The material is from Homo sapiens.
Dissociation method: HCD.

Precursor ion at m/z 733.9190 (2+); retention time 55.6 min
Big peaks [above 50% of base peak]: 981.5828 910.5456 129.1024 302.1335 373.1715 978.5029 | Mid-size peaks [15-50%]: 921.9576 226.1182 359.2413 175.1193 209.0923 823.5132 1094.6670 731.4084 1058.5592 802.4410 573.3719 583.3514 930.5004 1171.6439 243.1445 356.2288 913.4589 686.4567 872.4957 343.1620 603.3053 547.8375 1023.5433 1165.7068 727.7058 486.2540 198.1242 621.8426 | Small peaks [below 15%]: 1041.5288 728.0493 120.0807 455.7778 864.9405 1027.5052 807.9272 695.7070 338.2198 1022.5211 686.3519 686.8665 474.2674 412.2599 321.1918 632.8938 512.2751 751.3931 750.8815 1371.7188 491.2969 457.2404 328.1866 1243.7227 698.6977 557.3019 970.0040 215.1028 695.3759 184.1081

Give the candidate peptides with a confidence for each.
1. SDVALASHILTALR, very high

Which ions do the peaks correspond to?
y(1)	175.1193
y(3)	359.2413
y(5)	573.3719
y(6)	686.4567
y(7)	823.5132
y(7)^2	412.2599
y(8)	910.5456
y(8)^2	455.7778
y(9)	981.5828
y(9)^2	491.2969
y(10)	1094.6670
y(10)^2	547.8375
y(11)	1165.7068
y(11)^2	583.3514
y(12)^2	632.8938
b(3)	302.1335
b(4)	373.1715
b(5)	486.2540
DV internal	215.1028